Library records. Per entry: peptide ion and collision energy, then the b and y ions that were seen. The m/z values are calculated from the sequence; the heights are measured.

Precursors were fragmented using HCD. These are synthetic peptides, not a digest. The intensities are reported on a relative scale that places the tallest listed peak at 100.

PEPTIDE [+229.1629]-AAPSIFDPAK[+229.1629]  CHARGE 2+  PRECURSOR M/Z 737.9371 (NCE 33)
moz:301.207, i:21, ion:b_1
moz:372.244, i:40, ion:b_2
moz:376.276, i:18, ion:y_1
moz:447.313, i:2, ion:y_2
moz:469.297, i:1, ion:b_3
moz:544.366, i:100, ion:y_3
moz:552.319, i:2, ion:y_8²⁺
moz:556.329, i:4, ion:b_4
moz:587.837, i:2, ion:y_9²⁺
moz:659.393, i:7, ion:y_4
moz:669.413, i:6, ion:b_5
moz:806.461, i:7, ion:y_5
moz:816.482, i:4, ion:b_6
moz:919.545, i:1, ion:y_6
moz:931.509, i:49, ion:b_7
moz:1006.577, i:2, ion:y_7
moz:1099.599, i:3, ion:b_9
moz:1103.630, i:19, ion:y_8
moz:1174.667, i:5, ion:y_9

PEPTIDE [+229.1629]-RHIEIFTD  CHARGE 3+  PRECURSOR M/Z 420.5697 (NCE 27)
moz:134.045, i:34, ion:y_1
moz:235.092, i:16, ion:y_2
moz:318.711, i:2, ion:b_3²⁺
moz:383.232, i:55, ion:b_4²⁺
moz:386.271, i:1, ion:b_1
moz:439.774, i:78, ion:b_5²⁺
moz:513.308, i:100, ion:b_6²⁺
moz:563.832, i:27, ion:b_7²⁺
moz:765.457, i:4, ion:b_4
moz:878.541, i:4, ion:b_5
moz:1025.609, i:1, ion:b_6

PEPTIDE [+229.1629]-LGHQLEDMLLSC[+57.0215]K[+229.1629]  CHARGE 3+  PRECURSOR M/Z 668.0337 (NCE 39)
moz:268.657, i:1, ion:y_2²⁺
moz:269.171, i:2, ion:b_3²⁺
moz:333.200, i:31, ion:b_4²⁺
moz:343.254, i:1, ion:b_1
moz:376.276, i:10, ion:y_1
moz:389.742, i:11, ion:b_5²⁺
moz:400.276, i:3, ion:b_2
moz:454.264, i:10, ion:b_6²⁺
moz:511.777, i:100, ion:b_7²⁺
moz:536.306, i:13, ion:y_2
moz:537.335, i:17, ion:b_3
moz:577.297, i:8, ion:b_8²⁺
moz:623.338, i:31, ion:y_3
moz:633.839, i:1, ion:b_9²⁺
moz:665.393, i:5, ion:b_4
moz:736.422, i:16, ion:y_4
moz:778.477, i:1, ion:b_5
moz:849.507, i:4, ion:y_5
moz:980.547, i:1, ion:y_6
moz:1022.547, i:4, ion:b_7
moz:1095.574, i:1, ion:y_7
moz:1153.587, i:2, ion:b_8

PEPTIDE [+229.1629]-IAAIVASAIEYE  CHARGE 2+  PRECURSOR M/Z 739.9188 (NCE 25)
moz:148.060, i:20, ion:y_1
moz:311.124, i:100, ion:y_2
moz:414.291, i:2, ion:b_2
moz:440.166, i:15, ion:y_3
moz:485.328, i:2, ion:b_3
moz:553.250, i:7, ion:y_4
moz:598.413, i:17, ion:b_4
moz:697.481, i:25, ion:b_5
moz:768.518, i:27, ion:b_6
moz:855.550, i:17, ion:b_7
moz:926.587, i:35, ion:b_8
moz:1039.671, i:33, ion:b_9
moz:1168.714, i:48, ion:b_10

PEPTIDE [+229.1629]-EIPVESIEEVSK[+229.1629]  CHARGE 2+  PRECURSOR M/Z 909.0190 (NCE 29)
moz:359.213, i:38, ion:b_1
moz:376.276, i:8, ion:y_1
moz:463.308, i:23, ion:y_2
moz:472.297, i:100, ion:b_2
moz:562.376, i:8, ion:y_3
moz:668.418, i:8, ion:b_4
moz:691.419, i:8, ion:y_4
moz:797.461, i:15, ion:b_5
moz:820.461, i:15, ion:y_5
moz:1020.577, i:15, ion:y_7
moz:1149.620, i:8, ion:y_8
moz:1255.662, i:8, ion:b_9
moz:1345.741, i:100, ion:y_10
moz:1354.730, i:8, ion:b_10
moz:1458.825, i:8, ion:y_11

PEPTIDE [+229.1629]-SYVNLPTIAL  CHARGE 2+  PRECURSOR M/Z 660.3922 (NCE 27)
moz:132.102, i:3, ion:y_1
moz:203.139, i:13, ion:y_2
moz:316.223, i:4, ion:y_3
moz:480.266, i:3, ion:b_2
moz:514.324, i:16, ion:y_5
moz:579.334, i:6, ion:b_3
moz:627.408, i:1, ion:y_6
moz:693.377, i:32, ion:b_4
moz:806.461, i:100, ion:b_5
moz:1004.561, i:27, ion:b_7
moz:1117.646, i:6, ion:b_8
moz:1188.683, i:2, ion:b_9